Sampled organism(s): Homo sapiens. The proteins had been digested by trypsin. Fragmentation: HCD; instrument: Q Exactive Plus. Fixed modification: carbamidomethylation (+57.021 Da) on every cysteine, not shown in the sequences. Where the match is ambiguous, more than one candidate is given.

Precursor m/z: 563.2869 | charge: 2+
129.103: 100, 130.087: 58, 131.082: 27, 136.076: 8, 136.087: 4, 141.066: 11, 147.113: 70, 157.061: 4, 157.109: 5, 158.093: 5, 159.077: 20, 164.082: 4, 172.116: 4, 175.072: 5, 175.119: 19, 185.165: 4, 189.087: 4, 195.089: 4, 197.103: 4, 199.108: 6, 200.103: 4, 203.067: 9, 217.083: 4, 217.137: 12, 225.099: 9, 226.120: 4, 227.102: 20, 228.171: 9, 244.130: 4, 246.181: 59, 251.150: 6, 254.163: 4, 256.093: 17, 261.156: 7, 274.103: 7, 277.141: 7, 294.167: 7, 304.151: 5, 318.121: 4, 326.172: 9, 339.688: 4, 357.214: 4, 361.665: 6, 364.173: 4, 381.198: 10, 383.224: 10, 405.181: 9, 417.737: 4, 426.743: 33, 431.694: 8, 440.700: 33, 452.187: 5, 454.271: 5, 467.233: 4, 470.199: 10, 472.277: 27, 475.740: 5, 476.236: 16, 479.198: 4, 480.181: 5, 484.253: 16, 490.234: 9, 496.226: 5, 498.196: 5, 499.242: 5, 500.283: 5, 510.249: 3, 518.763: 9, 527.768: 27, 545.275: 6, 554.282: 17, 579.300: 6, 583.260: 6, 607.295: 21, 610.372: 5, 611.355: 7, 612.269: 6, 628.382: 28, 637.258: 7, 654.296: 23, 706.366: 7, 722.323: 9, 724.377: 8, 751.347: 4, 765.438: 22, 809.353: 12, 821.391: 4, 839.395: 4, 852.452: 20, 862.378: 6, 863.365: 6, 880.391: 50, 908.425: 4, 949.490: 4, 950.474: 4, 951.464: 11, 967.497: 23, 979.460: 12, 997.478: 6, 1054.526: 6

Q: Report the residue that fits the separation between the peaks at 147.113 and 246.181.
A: Measured gap 99.068 versus residue mass 99.068: a match to valine (V).

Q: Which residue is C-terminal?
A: K (lysine).

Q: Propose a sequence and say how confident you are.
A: ASDSHRPEVK
Assignment confidence: secure
Runners-up: none found

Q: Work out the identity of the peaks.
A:
129.10  y1-H2O
130.09  y1-NH3
131.08  a2
141.07  b2-H2O
147.11  y1
159.08  b2
175.07  internal-SD-CO
197.10  internal-SH-CO
199.11  internal-PE-CO
203.07  internal-SD
225.10  internal-SH
227.10  internal-PE
228.17  y2-H2O
246.18  y2
254.16  internal-RP
256.09  b3-H2O
274.10  b3
294.17  internal-HR
326.17  internal-PEV
357.21  y3-H2O
381.20  internal-SHR
383.22  y6++
417.74  y7-H2O++
426.74  y7++
431.69  b8-H2O++
440.70  b8++
454.27  y4-H2O
470.20  a5
472.28  y4
475.74  y8-NH3++
480.18  b5-H2O
484.25  y8++
490.23  b9++
496.23  internal-DSHR
498.20  b5
518.76  y9-H2O++
527.77  y9++
554.28  prec-H2O++
610.37  y5-H2O
611.36  y5-NH3
628.38  y5
654.30  b6
751.35  b7
765.44  y6
862.38  b8-H2O
863.37  b8-NH3
880.39  b8
949.49  y8-H2O
950.47  y8-NH3
951.46  a9
967.50  y8
979.46  b9
1054.53  y9